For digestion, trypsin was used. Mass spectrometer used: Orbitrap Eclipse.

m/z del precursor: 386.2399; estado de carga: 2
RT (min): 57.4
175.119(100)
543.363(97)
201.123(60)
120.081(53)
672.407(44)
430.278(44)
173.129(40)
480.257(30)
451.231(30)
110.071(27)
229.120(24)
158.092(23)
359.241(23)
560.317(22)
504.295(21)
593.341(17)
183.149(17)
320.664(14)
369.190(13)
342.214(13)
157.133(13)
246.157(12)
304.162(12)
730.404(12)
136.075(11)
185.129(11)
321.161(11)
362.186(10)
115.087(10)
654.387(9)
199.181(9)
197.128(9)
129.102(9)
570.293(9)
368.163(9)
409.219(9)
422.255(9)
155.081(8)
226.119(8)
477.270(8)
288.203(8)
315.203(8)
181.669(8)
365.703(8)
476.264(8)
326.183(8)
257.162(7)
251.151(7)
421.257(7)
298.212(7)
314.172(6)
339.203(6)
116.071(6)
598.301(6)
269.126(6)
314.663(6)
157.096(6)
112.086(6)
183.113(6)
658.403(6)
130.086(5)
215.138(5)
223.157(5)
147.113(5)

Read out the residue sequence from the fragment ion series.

In neutral form, the 2+ precursor at m/z 386.2399 has a mass of 770.465 Da.

From the C-terminus, the y series, with water plus one proton (19.018) as its origin:
y1 175.119: +156.101 = R
y2 246.157: +71.038 = A
y3 359.241: +113.084 = L/I
y4 430.278: +71.037 = A
y5 543.363: +113.085 = L/I
y6 672.407: +129.044 = E
From: last y ion; to: whole peptide (MH+); difference: 99.07 = V

The matched peptide reads VELALAR and has a calculated mass of 770.465 Da. Caveat: nothing in these steps tells L from I.

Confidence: 99%
Ion assignments: y1 = 175.119, y5 = 543.363, a2 = 201.123, y6 = 672.407, y4 = 430.278, b2 = 229.120, y1-NH3 = 158.092, y3 = 359.241, y3-NH3 = 342.214, int LA-CO = 157.133, y2 = 246.157, int LA = 185.129, int LAL = 298.212, int ELA = 314.172, immonium R-NH3 = 112.086